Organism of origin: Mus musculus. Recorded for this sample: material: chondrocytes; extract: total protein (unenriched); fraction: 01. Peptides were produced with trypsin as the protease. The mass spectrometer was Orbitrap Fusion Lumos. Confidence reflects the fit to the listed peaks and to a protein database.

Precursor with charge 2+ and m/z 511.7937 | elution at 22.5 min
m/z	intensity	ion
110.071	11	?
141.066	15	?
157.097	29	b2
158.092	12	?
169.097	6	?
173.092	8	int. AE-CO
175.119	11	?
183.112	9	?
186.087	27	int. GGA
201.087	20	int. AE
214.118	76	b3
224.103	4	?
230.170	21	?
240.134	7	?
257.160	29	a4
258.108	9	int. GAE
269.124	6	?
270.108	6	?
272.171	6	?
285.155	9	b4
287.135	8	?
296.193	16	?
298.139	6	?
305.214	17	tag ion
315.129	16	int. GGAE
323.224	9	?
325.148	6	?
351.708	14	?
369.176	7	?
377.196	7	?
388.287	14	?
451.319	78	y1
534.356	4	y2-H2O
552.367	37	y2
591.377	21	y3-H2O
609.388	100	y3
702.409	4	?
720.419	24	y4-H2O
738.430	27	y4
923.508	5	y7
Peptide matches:
- VGGAEGTK(+304.21), 99%
PTMs: a TMTpro tag on K8; Monoisotopic mass: 1021.5729 Da; Bond coverage: 7 of 7; Neutral mass: 1021.573 Da